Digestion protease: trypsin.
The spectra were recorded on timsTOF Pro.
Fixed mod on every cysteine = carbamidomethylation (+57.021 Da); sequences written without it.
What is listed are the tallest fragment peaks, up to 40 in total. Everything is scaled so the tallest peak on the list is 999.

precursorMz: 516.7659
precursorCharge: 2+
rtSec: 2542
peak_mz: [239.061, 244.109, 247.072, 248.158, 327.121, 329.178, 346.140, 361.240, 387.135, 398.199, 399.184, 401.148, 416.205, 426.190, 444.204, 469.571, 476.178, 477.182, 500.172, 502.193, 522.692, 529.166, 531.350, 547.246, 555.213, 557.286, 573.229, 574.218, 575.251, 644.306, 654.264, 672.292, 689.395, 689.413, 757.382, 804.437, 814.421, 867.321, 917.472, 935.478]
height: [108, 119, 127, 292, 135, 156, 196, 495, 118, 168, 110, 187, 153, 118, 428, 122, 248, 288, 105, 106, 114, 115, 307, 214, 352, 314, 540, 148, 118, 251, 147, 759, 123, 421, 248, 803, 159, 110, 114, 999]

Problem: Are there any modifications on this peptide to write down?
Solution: Modifications to report: none.

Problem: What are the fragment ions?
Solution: 248.158 is y2, 361.240 is y3, 531.350 is y5, 689.413 is y7, 804.437 is y8, 935.478 is y9, 401.148 is b4, 502.193 is b5, 573.229 is b6, 672.292 is b7, 917.472 is y9-H2O, 555.213 is b6-H2O, 644.306 is a7, 247.072 is internal MD, 329.178 is internal GTAV

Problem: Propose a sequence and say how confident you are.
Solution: PMDGTAVITK - 0.99